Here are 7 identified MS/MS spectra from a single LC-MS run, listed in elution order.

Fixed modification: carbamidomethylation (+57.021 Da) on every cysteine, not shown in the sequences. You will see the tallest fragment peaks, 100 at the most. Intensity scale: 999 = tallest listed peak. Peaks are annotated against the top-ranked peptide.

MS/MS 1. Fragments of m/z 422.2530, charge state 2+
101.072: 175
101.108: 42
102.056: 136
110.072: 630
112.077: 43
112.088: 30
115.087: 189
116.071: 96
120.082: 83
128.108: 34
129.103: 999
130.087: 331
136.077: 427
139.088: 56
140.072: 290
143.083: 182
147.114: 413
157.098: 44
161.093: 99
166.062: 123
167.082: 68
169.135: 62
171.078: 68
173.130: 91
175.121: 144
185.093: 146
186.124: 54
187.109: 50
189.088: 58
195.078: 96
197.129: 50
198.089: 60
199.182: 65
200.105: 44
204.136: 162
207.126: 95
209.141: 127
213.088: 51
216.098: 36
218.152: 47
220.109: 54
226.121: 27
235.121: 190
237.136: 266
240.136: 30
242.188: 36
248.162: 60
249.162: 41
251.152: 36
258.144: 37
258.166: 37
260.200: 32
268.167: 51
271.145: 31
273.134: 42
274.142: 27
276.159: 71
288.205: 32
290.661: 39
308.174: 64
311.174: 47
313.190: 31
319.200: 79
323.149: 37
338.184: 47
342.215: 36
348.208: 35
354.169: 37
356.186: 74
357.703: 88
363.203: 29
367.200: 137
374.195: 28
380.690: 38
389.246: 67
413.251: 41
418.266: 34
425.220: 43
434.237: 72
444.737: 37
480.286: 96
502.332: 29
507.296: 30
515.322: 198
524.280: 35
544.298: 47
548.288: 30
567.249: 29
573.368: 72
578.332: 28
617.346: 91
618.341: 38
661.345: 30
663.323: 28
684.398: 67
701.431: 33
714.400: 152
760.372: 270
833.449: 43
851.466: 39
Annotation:
ion	m/z
imm Q	101.072
imm K	101.108
imm E	102.056
a2	115.087
y1-H2O	129.103
y1-NH3	130.087
b2	143.083
y1	147.114
y2-H2O	258.144
b3	271.145
y2	276.159
y6-H2O++	342.215
y3	389.246
precursor-H2O++	413.251
y4	502.332
y5	573.368
y6-NH3	684.398
y6	701.431
Candidate peptides:
  AAQAILEK, secure, 99%

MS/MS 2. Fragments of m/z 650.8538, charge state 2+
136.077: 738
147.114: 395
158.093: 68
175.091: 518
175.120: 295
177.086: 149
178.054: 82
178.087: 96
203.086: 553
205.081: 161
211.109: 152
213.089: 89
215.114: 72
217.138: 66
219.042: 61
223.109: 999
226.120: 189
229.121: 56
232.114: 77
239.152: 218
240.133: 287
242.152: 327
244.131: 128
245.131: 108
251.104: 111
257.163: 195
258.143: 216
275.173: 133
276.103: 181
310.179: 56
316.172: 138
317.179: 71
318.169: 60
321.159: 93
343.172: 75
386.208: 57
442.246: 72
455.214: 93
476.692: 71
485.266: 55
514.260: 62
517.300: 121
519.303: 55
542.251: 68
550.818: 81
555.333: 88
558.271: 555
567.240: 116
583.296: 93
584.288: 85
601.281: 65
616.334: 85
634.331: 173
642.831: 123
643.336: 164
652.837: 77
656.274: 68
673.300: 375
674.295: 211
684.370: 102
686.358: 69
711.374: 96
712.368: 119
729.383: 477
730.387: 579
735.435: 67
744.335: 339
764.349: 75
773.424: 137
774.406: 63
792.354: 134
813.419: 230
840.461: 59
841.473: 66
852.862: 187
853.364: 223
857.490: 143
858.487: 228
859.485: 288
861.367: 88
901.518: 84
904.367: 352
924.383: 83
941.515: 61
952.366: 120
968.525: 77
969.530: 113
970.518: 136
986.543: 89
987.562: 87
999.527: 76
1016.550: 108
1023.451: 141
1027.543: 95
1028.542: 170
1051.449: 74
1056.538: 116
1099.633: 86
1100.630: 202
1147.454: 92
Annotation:
ion	m/z
y1	147.114
a2	175.091
b2	203.086
y2-H2O	257.163
y2	275.173
b3	316.172
y3-H2O	386.208
y4	517.300
y6-H2O	711.374
y6	729.383
Candidate peptides:
  AMLQKPDLEQK, secure, 99%

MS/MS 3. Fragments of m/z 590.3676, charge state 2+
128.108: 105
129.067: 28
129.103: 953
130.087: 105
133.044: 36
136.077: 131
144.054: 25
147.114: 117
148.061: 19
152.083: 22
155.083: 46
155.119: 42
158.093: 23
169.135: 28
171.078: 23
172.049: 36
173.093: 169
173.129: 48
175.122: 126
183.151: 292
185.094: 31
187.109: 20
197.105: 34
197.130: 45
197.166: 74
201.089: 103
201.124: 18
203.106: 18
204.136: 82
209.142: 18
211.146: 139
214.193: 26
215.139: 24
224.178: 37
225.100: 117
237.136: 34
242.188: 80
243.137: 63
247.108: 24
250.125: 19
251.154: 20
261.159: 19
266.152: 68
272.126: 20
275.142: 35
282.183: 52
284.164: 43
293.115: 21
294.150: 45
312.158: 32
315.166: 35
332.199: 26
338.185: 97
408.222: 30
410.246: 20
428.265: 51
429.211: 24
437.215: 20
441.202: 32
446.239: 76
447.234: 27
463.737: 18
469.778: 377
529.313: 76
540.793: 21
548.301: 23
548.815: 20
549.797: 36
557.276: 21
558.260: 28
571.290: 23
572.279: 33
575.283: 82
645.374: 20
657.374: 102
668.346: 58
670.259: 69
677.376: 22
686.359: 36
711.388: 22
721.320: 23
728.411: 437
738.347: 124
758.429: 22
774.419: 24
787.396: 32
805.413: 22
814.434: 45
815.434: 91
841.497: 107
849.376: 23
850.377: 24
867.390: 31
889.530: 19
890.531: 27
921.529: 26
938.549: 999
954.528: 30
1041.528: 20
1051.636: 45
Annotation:
ion	m/z
y1-NH3	158.093
y1	175.122
a2	214.193
b2-H2O	224.178
b2	242.188
PIA internal	282.183
PIAQ internal	410.246
y4	428.265
y9++	469.778
y5	529.313
y6	657.374
y7-NH3	711.388
y7	728.411
y8	841.497
y9-NH3	921.529
y9	938.549
y10	1051.636
Candidate peptides:
  KIPIAQTGPVR, secure, 99%

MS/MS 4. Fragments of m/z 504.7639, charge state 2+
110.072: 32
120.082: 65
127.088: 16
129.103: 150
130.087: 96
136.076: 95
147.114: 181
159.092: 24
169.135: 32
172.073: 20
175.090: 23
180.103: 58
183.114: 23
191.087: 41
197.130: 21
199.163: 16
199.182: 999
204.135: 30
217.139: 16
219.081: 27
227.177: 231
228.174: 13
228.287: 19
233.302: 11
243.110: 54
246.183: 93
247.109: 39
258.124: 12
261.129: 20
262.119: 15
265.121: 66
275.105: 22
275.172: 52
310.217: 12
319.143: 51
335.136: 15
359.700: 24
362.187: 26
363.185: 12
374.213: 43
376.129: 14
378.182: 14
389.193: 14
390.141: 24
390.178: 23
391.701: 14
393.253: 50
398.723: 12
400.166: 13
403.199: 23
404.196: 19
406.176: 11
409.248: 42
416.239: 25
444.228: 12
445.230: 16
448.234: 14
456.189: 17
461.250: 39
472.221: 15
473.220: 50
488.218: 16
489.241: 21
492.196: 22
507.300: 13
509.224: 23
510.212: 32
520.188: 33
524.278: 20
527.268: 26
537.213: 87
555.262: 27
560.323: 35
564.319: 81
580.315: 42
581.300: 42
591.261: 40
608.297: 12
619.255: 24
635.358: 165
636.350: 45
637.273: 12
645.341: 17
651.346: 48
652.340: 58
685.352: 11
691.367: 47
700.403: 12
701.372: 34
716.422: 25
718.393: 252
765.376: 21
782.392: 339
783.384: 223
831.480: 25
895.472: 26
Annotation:
ion	m/z
y1-H2O	129.103
y1-NH3	130.087
imm Y	136.076
y1	147.114
imm W	159.092
y2	204.135
a2	265.121
b2-H2O	275.105
y3	275.172
y4-NH3	444.228
y4	461.250
y5	560.323
y7	716.422
Candidate peptides:
  EYGVVWAGK, probable, 90%
Further peaks fit a co-eluting peptide: LIM(+15.99)AGNFVK, 2+, precursor 504.78. Ions: b2 227.177, y2 246.183, b3 374.213, y3 393.253, y5 564.319, y6 635.358, y7 782.392, y8 895.472

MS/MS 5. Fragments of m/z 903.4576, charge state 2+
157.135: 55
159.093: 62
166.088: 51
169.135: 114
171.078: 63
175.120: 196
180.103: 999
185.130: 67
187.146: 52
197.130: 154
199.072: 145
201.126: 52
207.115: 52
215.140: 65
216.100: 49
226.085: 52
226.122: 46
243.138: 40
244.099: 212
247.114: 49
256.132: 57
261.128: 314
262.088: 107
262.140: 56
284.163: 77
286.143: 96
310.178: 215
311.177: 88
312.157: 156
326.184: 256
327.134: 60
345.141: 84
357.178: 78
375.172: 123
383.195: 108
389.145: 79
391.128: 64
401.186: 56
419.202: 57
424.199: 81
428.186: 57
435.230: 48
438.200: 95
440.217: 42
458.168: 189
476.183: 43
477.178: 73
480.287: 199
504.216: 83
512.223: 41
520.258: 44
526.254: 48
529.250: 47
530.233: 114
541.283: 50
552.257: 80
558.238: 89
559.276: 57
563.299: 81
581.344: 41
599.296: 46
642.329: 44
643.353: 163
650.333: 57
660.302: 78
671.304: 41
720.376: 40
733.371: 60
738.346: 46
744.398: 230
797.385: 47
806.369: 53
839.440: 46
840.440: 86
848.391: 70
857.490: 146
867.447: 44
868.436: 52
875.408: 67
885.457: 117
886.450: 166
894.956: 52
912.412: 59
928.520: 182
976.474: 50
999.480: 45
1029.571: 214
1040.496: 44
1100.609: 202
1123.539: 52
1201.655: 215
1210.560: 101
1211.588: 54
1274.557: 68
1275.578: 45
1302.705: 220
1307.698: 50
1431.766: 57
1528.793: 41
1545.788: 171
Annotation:
ion	m/z
b2-CH4SO	197.130
b2	261.128
y2	310.178
b3-CH4SO	311.177
NET-H2O internal	327.134
NET internal	345.141
b3	375.172
M(+15.99)NE internal	391.128
LTYG internal	435.230
b4-CH4SO	440.217
y4	480.287
b4	504.216
y5	643.353
y6	744.398
y7	857.490
y8	928.520
y9	1029.571
y10	1100.609
y11	1201.655
y12	1302.705
y14	1545.788
Candidate peptides:
  LM(+15.99)NETTATALTYGIYK, secure, 99%

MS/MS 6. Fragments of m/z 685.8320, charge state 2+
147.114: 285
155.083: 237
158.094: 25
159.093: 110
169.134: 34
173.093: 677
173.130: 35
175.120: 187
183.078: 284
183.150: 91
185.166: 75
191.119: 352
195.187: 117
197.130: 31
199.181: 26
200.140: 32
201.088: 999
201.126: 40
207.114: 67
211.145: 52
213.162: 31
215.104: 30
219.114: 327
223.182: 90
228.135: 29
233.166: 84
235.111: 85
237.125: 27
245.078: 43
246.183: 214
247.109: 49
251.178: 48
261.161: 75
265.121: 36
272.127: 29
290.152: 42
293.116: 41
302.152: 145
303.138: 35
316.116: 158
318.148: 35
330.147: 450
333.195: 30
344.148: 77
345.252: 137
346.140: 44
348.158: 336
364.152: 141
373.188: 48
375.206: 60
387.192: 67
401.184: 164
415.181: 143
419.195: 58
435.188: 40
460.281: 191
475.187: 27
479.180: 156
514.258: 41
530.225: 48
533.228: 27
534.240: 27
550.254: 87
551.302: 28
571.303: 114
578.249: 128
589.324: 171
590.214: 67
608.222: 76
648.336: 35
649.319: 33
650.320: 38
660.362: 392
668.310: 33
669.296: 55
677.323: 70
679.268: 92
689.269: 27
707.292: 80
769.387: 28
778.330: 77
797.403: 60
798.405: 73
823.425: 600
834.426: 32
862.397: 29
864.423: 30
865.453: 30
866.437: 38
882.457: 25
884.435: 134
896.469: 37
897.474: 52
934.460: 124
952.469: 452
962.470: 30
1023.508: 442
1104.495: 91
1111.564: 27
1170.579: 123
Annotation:
ion	m/z
y1	147.114
a2	173.093
b2-H2O	183.078
AF-CO internal	191.119
b2	201.088
YA-CO internal	207.114
DV internal	215.104
AF internal	219.114
YA internal	235.111
ED internal	245.078
y2	246.183
EY-CO internal	265.121
AFA internal	290.152
EY internal	293.116
AED internal	316.116
b3-H2O	330.147
EDV internal	344.148
y3	345.252
AEY-H2O internal	346.140
b3	348.158
AEY internal	364.152
b4-H2O	401.184
b4	419.195
AEYA internal	435.188
y4	460.281
YAED internal	479.180
b5-H2O	530.225
y5	589.324
y6	660.362
precursor-NH3++	677.323
y7	823.425
y8-H2O	934.460
y8	952.469
y9	1023.508
y10	1170.579
Candidate peptides:
  EAFAEYAEDVVK, secure, 99%

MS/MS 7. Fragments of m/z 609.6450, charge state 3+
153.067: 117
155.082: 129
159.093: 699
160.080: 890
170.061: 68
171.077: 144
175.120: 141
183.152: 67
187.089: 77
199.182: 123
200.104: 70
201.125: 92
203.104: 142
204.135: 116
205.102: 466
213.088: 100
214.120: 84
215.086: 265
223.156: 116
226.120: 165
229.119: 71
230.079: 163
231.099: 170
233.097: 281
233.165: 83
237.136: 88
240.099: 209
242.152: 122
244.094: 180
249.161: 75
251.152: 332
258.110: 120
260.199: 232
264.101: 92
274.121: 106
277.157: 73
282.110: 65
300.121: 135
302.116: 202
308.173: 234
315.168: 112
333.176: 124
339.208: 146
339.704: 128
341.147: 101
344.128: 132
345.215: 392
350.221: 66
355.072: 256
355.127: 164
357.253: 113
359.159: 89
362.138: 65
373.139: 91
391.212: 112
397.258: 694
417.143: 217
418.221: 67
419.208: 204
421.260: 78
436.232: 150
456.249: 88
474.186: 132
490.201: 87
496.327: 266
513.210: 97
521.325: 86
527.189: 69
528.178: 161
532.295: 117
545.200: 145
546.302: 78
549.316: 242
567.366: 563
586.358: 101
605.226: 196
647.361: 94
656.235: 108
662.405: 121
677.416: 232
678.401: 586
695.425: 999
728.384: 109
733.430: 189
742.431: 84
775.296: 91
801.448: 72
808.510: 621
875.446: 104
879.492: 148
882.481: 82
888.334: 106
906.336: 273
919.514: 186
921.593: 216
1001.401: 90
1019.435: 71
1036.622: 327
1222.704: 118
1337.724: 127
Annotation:
ion	m/z
imm W	159.093
QA internal	200.104
DL-CO internal	201.125
TE-CO internal	203.104
a2	205.102
TE-H2O internal	213.088
b2-H2O	215.086
HL-CO internal	223.156
DL internal	229.119
TE internal	231.099
b2	233.097
VH internal	237.136
EQ-H2O internal	240.099
IQ internal	242.152
QD internal	244.094
HL internal	251.152
EQ internal	258.110
y2	260.199
DW-CO internal	274.121
DW internal	302.116
AVH internal	308.173
y6-NH3++	339.704
TEQ-H2O internal	341.147
b3-H2O	344.128
VHL internal	350.221
EQD-H2O internal	355.127
TEQ internal	359.159
b3	362.138
EQD internal	373.139
y3	397.258
DWD internal	417.143
AVHL internal	421.260
QAVH internal	436.232
TEQD internal	474.186
b4	490.201
y4	496.327
QDWD internal	545.200
y5	567.366
b5	605.226
y6-NH3	678.401
y6	695.425
y7	808.510
b7	906.336
y8	921.593
b8-H2O	1001.401
y9	1036.622
y10	1222.704
y11	1337.724
Candidate peptides:
  MTEQDWDLIQAVHLK, secure, 99%

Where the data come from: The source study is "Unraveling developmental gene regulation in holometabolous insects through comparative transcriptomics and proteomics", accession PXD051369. organism=Bombyx mori. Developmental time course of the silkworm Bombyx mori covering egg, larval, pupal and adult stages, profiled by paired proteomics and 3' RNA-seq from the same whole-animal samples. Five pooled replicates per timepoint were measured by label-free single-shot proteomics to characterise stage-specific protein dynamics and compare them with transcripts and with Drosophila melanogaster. Sample details: material: whole animal; time: egg, freshly laid (white); stage: egg. Proteolysis was carried out with trypsin. Peptides were fragmented with HCD and the spectra were recorded on Orbitrap Exploris 480.